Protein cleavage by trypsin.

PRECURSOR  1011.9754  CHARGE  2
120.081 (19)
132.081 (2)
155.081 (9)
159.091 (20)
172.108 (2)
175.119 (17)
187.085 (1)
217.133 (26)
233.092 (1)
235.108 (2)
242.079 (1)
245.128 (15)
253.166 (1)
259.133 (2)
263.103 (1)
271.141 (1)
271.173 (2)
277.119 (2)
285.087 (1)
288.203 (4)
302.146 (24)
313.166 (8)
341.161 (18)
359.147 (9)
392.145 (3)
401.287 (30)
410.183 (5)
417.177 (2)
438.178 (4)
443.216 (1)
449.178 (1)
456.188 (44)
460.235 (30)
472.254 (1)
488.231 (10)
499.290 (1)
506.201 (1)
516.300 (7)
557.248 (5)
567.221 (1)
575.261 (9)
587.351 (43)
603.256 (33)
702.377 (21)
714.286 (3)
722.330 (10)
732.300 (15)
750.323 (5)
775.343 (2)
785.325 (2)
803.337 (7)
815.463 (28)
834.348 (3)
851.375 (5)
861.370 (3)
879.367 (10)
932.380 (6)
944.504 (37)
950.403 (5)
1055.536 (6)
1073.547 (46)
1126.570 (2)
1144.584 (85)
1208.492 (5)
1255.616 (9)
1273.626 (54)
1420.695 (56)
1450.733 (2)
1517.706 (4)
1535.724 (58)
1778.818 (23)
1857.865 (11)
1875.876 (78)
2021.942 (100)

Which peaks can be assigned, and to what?
y1 +R = 175.119, y2 +L = 288.203, y3 +L = 401.287, y5 +AD = 587.351, y6 +D = 702.377, y7 +L = 815.463, y8 +E = 944.504, y9 +E = 1073.547, y10 +A = 1144.584, y11 +E = 1273.626, y12 +F = 1420.695, y13 +D = 1535.724, y15 +GW = 1778.818, y16 +P = 1875.876, b2 +FP = 245.128, b3 +G = 302.146, b4 +W = 488.231, b5 +D = 603.256, b6 +F = 750.323, b7 +E = 879.367, b8 +A = 950.403, b10 +EE = 1208.492, y2-NH3 = 271.173, y4-NH3 = 499.290, y9-H2O = 1055.536, y10-H2O = 1126.570, y11-H2O = 1255.616, y13-H2O = 1517.706, y16-H2O = 1857.865, a2 = 217.133, a4 = 460.235, a5 = 575.261, a6 = 722.330, a7 = 851.375, internal PG = 155.081, internal DF-CO = 235.108, internal DF = 263.103, internal FE = 277.119, internal PGW = 341.161, internal DFE = 392.145, internal AEEL = 443.216, internal WDF = 449.178, internal PGWD = 456.188, internal GWDF = 506.201, internal PGWDFE = 732.300, immonium F = 120.081, immonium W = 159.091

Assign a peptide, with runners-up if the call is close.
FPGWDFEAEELDADLLR
Match confidence: secure

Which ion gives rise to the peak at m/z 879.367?
That peak, m/z 879.367, is b7: the first 7 residues (FPGWDFE), charge 1+.